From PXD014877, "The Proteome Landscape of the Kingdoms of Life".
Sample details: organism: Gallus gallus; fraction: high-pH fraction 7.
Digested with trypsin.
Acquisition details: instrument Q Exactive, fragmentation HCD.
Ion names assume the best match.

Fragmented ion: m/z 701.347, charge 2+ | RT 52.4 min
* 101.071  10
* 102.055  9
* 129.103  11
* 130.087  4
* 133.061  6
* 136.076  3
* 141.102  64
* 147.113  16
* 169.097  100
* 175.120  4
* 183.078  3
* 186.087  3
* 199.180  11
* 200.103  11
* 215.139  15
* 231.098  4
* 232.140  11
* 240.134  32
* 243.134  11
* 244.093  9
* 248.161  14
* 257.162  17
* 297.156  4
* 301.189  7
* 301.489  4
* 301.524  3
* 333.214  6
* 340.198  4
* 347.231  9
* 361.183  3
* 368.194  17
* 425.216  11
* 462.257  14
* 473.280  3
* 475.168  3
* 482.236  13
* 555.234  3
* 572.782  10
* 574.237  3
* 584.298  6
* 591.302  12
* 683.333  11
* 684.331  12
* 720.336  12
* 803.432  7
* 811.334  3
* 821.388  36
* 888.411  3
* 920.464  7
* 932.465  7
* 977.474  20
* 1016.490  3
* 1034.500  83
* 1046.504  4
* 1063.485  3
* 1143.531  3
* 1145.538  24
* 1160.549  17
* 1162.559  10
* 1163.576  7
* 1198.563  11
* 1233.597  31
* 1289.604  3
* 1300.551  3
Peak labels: 147.113 (y1 +K); 248.161 (y2 +T); 347.231 (y3 +V); 462.257 (y4 +D); 591.302 (y5 +E); 720.336 (y6 +E); 821.388 (y7 +T); 920.464 (y8 +V); 977.474 (y9 +G); 1034.500 (y10 +G); 1162.559 (y11 +Q); 1233.597 (y12 +A); 169.097 (b2 +[Delta:H(2)C(2)]-AA); 240.134 (b3 +A); 368.194 (b4 +Q); 425.216 (b5 +G); 482.236 (b6 +G); 129.103 (y1-H2O); 130.087 (y1-NH3); 1016.490 (y10-H2O); 1145.538 (y11-NH3); 572.782 (y11-H2O^2); 141.102 (a2); 340.198 (a4); 186.087 (internal QG); 200.103 (internal AQ); 231.098 (internal TE); 475.168 (internal TEED); 101.071 (immonium Q); 102.055 (immonium E)
Top hit: [Delta:H(2)C(2)]-AAAQGGVTEEDVTK
Posterior probability: 0.90
Modifications: an acetaldehyde adduct on the N-terminus
Monoisotopic mass: 1400.6783 Da
Explained intensity: 72%
Backbone bonds with an ion: 12 of 13
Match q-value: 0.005
Neutral mass: 1400.679 Da